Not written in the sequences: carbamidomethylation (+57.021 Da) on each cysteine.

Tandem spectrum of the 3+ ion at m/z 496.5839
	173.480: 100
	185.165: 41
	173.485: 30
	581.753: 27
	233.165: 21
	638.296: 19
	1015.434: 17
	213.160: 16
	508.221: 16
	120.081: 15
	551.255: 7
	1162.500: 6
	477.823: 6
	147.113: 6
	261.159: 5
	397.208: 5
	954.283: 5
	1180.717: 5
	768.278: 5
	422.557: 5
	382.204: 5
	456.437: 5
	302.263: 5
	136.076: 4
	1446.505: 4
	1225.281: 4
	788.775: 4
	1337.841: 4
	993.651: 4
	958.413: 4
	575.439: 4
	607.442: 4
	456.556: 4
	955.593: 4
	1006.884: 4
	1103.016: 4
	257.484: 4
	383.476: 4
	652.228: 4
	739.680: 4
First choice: LVLFGDEEHEATK (prob. 90%)
PTMs: none
Chemical formula: C66H102N16O23
Calculated monoisotopic mass: 1486.7304 Da
Intensity explained: 38%
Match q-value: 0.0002
Protein: Uncharacterized protein (CHLRE_17g709950v5, A0A2K3CPK4)
Position in protein: 60-72
Species: Chlamydomonas reinhardtii
Precursor neutral mass: 1486.730 Da
Peak annotations: y1 147.11, y8 958.41, y9 1015.43, y9++ 508.22, y10 1162.50, y10++ 581.75, y11++ 638.30, b2 213.16, a2 185.17, F immonium 120.08

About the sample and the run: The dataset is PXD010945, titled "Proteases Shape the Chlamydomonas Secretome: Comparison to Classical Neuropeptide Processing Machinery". Species of origin: Chlamydomonas reinhardtii. Sample details: material: soluble secretome of mating gametes; extract: SDS-PAGE gel slice, tryptic digest. The protein sample was treated with trypsin for digestion. Fragmentation by HCD; spectra measured on Orbitrap Fusion.